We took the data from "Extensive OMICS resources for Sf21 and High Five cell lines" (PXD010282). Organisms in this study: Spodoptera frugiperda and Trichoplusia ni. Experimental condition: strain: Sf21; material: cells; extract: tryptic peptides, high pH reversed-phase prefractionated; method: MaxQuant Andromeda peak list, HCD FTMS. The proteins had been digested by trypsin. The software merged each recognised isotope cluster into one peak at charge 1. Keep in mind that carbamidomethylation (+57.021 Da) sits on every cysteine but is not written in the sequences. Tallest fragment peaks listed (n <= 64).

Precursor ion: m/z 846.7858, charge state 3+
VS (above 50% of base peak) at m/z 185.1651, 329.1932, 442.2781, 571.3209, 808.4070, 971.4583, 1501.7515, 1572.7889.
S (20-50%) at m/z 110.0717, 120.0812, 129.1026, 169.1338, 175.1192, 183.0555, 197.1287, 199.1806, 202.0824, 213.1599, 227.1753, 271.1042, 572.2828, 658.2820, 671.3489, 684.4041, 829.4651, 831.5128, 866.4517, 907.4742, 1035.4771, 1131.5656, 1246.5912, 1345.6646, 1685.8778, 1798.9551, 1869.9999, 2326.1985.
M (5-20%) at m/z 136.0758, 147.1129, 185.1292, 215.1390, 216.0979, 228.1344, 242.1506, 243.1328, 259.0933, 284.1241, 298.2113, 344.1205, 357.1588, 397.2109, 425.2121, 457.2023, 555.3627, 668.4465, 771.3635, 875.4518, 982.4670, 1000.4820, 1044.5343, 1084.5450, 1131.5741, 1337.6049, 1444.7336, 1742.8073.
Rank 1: IVDGGNLALLAGVVDSHVHVNEPGR, almost certain, 99%
Elemental formula: C110H180N34O35 | Share of listed intensity explained: 55% | Cleavages seen: 17 of 24 | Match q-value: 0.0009 | Protein: allantoinase (LOC118266677, A0A9R0D0D1) | Taxon: Spodoptera frugiperda | Measured neutral mass: 2537.336 Da | Order not shown by the fragments: I1-V2, D3-L7, N21-E22, P23-G24
Annotated peaks: imm(H) (110.07); y1+ (175.12); internal LA (185.13); a2+ (185.17); internal LL-CO (199.18); b2+ (213.16); internal LL (227.18); internal NL (228.13); internal LAG (242.15); internal EPG (284.12); internal LAL (298.21); y3+ (329.19); internal DGGN (344.12); y5+ (572.28); y6+ (671.35); y7+ (808.41); y8+ (907.47); y9+ (1044.53); y10+ (1131.57); y11+ (1246.59); y12+ (1345.66); y13+ (1444.73); y14+ (1501.75); y15+ (1572.79); y16+ (1685.88); y17+ (1798.96); y18+ (1870.00); y23+ (2326.20)